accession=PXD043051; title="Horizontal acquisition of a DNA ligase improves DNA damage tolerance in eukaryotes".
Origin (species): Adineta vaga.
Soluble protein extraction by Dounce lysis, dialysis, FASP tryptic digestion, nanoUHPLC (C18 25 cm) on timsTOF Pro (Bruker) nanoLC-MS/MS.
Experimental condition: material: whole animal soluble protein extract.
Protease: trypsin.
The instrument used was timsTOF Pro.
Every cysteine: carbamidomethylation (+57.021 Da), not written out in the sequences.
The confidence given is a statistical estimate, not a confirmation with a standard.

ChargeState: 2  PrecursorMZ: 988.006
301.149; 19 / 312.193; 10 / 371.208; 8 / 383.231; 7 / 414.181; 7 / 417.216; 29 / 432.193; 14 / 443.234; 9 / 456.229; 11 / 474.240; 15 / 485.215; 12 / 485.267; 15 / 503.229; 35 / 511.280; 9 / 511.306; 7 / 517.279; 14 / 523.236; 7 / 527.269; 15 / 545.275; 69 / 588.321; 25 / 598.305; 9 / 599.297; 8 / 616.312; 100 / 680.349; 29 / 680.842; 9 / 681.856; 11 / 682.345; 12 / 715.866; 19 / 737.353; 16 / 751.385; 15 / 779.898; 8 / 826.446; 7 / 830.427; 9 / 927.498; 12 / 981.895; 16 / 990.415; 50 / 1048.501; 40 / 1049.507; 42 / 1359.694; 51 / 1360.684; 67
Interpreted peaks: 737.35 [y5], 1048.50 [y8 +PDV], 1359.69 [y11 +PIT], 680.35 [y11(2+)], 715.87 [y12(2+) +A], 751.39 [y13(2+) +A], 779.90 [y14(2+) +G], 830.43 [y15(2+) +T], 417.22 [b4], 474.24 [b5 +G], 545.28 [b6 +A], 616.31 [b7 +A], 826.45 [b9 +PI], 927.50 [b10 +T], 456.23 [b5-18], 527.27 [b6-18], 598.31 [b7-18], 517.28 [a6], 588.32 [a7], 301.15 [internal TGAA], 312.19 [internal PIT], 383.23 [internal APIT], 1049.51 [y8+i]
Putative IDs:
#1 AMITGAAPITPDVMHFFR [0.90]
Calculated monoisotopic mass: 1973.9856 Da; Explained intensity: 66%; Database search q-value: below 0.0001; Measured neutral mass: 1973.997 Da; Order not shown by the fragments: A1-I3, P8-I9, P11-V13, M14-R18